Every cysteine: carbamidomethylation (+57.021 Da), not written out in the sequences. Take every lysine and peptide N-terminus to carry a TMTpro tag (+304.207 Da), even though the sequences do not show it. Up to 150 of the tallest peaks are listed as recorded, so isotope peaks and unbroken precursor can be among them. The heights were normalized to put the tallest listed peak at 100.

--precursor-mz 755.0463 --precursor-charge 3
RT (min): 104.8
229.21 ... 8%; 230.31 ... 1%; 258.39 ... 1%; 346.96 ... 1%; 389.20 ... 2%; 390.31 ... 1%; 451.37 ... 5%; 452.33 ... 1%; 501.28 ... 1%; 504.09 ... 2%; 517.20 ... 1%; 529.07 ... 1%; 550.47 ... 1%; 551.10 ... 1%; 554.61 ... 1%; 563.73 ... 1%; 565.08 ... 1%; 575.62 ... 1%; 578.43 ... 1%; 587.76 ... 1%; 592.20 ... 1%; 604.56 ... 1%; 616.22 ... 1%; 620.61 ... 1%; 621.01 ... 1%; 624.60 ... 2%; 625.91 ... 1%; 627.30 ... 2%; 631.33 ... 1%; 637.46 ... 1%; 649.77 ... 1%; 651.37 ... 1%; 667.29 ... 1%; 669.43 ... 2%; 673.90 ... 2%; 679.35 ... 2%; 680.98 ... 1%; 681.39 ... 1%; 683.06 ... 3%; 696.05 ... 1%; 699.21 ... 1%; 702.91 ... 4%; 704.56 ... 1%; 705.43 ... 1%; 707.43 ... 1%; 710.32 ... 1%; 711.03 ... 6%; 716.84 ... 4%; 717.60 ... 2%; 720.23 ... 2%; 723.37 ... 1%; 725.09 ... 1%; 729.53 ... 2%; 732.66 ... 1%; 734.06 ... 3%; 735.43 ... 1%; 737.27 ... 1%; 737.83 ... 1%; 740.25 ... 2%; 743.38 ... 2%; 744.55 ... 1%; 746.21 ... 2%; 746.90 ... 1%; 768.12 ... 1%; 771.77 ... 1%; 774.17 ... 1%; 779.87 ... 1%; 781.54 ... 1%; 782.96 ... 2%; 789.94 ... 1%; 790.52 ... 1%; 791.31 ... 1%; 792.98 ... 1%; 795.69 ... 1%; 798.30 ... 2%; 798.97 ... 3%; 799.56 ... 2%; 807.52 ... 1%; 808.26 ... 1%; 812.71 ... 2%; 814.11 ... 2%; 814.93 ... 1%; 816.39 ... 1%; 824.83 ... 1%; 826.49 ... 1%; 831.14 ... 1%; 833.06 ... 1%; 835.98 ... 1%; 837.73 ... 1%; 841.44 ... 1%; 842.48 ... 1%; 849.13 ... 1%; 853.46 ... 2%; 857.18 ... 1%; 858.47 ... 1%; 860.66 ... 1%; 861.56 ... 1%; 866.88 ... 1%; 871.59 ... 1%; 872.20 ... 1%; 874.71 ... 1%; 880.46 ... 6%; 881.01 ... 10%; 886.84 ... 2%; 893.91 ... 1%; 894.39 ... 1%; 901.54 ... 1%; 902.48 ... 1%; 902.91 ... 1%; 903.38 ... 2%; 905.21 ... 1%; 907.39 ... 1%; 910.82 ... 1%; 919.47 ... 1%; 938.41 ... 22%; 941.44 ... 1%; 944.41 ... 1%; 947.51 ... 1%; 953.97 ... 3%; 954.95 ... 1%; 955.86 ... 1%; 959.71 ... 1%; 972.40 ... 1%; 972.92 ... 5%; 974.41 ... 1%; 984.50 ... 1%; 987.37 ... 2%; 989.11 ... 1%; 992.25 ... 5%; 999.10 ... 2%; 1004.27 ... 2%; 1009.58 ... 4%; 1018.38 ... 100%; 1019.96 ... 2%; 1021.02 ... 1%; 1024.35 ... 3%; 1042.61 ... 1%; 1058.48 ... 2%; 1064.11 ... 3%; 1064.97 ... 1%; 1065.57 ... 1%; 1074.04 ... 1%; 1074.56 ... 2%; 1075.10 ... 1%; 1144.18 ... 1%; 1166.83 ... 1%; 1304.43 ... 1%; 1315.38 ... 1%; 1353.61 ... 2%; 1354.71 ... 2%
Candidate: IVSVGDDQEIHVYDCPI
Assignment confidence: highly likely, 90%
Modifications: only the fixed ones; Formula: C93[13C]7H156N22[15N]2O33S; Theoretical neutral mass: 2262.1163 Da; Precursor error: +0.3 ppm; Explained intensity: 40%; Bonds covered: 4 of 16; Protein: Superkiller complex protein 8 (Skic8, Q9ERF3); Position in protein: 289-305; Taxon: Mus musculus
Assignments:
- 229.21: y2
- 389.20: y3
- 798.97: b12^2
- 880.46: b13^2
- 938.41: b14^2
- 1018.38: b15^2

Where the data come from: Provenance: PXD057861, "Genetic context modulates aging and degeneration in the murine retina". The sample was taken from Mus musculus. Conditions of this sample: material: retina; mixed conditions: nine mouse strains at 4, 12 and 18 months, both sexes, plus pooled carrier channel. Digestion of the proteins employed trypsin. Fragmentation by CID; spectra measured on Orbitrap Eclipse. The fragment scans are low resolution (about ±0.5 m/z).